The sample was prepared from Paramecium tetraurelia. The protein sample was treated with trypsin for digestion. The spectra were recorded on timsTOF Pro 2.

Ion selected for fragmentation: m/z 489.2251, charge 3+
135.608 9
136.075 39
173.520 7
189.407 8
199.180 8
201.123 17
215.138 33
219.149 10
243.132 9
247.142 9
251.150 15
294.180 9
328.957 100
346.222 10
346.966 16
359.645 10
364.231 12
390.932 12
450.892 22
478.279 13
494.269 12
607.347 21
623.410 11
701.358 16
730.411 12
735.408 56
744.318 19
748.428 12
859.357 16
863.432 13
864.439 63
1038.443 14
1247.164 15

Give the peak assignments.
Y immonium (136.075); y6 (744.318); y7 (859.357); b2 (251.150); b4 (478.279); b3 (364.231); b3-H2O (346.222); y2 (294.180)

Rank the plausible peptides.
- HLLNEDGDYDFK | 99%

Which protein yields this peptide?
RNA helicase (GSPATT00013345001, A0D4B2), residues 274 to 285; it is shared, with other genes numbering 1.